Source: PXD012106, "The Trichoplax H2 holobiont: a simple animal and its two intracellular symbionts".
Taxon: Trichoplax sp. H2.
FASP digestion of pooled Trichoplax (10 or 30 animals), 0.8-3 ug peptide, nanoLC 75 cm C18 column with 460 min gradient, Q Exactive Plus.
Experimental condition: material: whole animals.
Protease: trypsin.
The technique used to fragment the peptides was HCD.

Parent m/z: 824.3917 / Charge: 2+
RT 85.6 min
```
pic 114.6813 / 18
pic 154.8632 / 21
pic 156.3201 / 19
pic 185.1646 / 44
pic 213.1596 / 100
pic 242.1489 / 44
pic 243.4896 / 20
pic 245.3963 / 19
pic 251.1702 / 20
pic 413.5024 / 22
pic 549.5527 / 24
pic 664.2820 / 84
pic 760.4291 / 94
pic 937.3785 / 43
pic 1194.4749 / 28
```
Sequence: LVLQEQSADNQC[+57.0215]SR, 0.90
Modifications: carbamidomethylation on C12 | Cleavages seen: 4 of 13 | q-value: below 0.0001 | From protein: Ubiquitin conjugation factor E4 A (TRIADDRAFT_60429, B3S870)
Interpreted peaks: {"a2+": 185.16, "b2+": 213.16, "int(LQ)": 242.15, "y5+": 664.28, "y8+": 937.38, "y10+": 1194.47}